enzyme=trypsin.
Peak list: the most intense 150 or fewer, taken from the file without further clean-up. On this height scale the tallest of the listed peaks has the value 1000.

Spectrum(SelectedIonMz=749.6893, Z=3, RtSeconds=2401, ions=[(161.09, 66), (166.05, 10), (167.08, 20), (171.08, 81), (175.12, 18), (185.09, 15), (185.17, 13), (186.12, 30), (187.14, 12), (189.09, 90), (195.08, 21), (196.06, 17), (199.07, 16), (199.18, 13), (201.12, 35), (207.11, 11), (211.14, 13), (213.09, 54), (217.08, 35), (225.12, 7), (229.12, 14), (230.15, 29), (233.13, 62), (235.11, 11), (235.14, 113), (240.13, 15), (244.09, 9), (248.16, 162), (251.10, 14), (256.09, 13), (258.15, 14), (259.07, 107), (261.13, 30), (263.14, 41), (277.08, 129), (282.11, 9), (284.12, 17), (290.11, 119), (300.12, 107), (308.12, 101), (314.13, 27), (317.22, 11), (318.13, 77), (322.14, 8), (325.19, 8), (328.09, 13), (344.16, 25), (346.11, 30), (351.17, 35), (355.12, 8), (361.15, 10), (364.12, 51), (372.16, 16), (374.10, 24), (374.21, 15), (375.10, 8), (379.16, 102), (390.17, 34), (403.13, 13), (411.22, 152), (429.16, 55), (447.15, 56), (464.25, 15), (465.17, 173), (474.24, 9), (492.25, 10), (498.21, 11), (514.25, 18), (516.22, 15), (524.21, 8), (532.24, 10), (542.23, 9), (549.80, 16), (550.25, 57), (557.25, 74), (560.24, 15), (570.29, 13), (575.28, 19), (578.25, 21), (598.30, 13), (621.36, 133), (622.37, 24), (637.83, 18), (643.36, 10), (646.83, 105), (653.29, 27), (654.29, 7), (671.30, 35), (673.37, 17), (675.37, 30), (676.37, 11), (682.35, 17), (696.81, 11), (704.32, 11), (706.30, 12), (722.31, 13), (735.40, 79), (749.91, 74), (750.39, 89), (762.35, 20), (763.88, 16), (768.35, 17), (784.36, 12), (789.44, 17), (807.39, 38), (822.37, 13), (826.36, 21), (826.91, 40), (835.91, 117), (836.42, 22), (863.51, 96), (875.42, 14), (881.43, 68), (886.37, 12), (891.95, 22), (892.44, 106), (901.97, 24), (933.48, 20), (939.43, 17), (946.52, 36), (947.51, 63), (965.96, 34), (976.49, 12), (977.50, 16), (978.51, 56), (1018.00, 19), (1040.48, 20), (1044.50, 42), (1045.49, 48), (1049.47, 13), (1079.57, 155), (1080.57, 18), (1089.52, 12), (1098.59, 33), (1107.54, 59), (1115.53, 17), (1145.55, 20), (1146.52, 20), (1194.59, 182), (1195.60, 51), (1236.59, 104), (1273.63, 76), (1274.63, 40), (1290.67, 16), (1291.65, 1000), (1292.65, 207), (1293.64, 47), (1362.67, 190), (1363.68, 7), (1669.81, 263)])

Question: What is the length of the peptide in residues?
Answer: The peptide is 20 residues long.

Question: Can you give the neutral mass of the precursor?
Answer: 2246.046 Da [(m/z − 1.00728) × 3].

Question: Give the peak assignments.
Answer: 248.16 [y2 +TK], 411.22 [y3 +Y], 621.36 [y5 +PI], 735.40 [y6 +N], 863.51 [y7 +K], 978.51 [y8 +D], 1079.57 [y9 +T], 1194.59 [y10 +N(+0.98)], 1291.65 [y11 +P], 1362.67 [y12 +A], 1669.81 [y15 +GSY], 891.95 [y16^2 +I], 189.09 [b2 +TS], 318.13 [b3 +E], 465.17 [b4 +M(+15.99)], 578.25 [b5 +I], 722.31 [b7 +GS], 230.15 [y2-18], 1273.63 [y11-18], 637.83 [y11-17^2], 826.91 [y15-17^2], 171.08 [b2-18], 300.12 [b3-18], 447.15 [b4-18], 514.25 [b5-64], 560.24 [b5-18], 161.09 [a2], 550.25 [a5], 185.09 [int(PN(+0.98)-28)], 199.07 [int(SE-18)], 207.11 [int(YA-28)], 211.14 [int(PI)], 213.09 [int(PN(+0.98))], 217.08 [int(SE)], 233.13 [int(M(+15.99)I-28)], 235.11 [int(YA)], 240.13 [int(IGS-18)], 251.10 [int(SY)], 258.15 [int(IGS)], 259.07 [int(EM(+15.99)-18)], 261.13 [int(M(+15.99)I)], 277.08 [int(EM(+15.99))], 284.12 [int(APN(+0.98))], 290.11 [int(GSY-18)], 308.12 [int(GSY)], 314.13 [int(PN(+0.98)T)], 325.19 [int(NPI)], 346.11 [int(SEM(+15.99)-18)], 364.12 [int(SEM(+15.99))], 372.16 [int(EM(+15.99)I-18)], 390.17 [int(EM(+15.99)I)], 429.16 [int(PN(+0.98)TD)], 557.25 [int(PN(+0.98)TDK)], 671.30 [int(PN(+0.98)TDKN)], 622.37 [y5 isotope], 1080.57 [y9 isotope], 1195.60 [y10 isotope], 1274.63 [y11-18 isotope], 1292.65 [y11 isotope], 1363.68 [y12 isotope]

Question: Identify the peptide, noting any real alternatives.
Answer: TSEM(+15.99)IGSYAPN(+0.98)TDKNPIYTK
Est. probability: 99%
Alternative assignments: nothing close